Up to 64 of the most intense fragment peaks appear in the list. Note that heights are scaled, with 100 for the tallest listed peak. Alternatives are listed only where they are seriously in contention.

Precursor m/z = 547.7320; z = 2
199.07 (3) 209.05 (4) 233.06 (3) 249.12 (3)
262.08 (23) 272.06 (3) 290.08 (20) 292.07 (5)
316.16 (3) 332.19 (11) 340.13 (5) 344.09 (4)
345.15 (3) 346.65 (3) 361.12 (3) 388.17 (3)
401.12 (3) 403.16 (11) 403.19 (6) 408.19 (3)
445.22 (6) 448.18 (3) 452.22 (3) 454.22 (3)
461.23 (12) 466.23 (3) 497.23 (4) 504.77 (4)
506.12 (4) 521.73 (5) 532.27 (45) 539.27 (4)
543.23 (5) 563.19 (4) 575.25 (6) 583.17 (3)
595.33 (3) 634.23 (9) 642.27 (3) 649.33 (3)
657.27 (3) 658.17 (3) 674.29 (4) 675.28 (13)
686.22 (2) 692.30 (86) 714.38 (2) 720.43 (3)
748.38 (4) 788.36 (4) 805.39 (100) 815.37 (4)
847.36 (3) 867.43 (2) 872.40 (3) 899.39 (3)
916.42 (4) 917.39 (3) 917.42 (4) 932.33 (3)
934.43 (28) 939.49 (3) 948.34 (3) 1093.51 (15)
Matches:
1. C[Carbamidomethyl]ELC[Carbamidomethyl]AENAK | confident, 99%
Theoretical neutral mass: 1093.4532 Da; Mass error: -3.5 ppm; Intensity explained: 69%; Cleavages seen: 7 of 8; From protein: Serine peptidase inhibitor, Kazal type 5 (Spink5, Q148R4); Location: 131-139; Species: Mus musculus; Precursor neutral mass: 1093.449 Da; Residues whose order the peaks leave open: N7-A8
Annotated peaks: 262.08 is a2, 272.06 is b2-H2O, 290.08 is b2, 332.19 is y3, 345.15 is int. LC[Carbamidomethyl]A, 346.65 is y6²⁺, 361.12 is int. C[Carbamidomethyl]AE, 403.16 is b3, 461.23 is y4, 532.27 is y5, 563.19 is b4, 634.23 is b5, 674.29 is y6-H2O, 692.30 is y6, 788.36 is y7-NH3, 805.39 is y7, 916.42 is y8-H2O, 917.39 is y8-NH3, 917.42 is y8-H2O+i, 934.43 is y8, 948.34 is b8

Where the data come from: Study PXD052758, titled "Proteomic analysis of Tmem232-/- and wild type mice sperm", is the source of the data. The analysed material came from Mus musculus. Digestion was done with trypsin. Mass spectrometer: timsTOF Pro. Note that fragments of known charge are reported as if singly charged.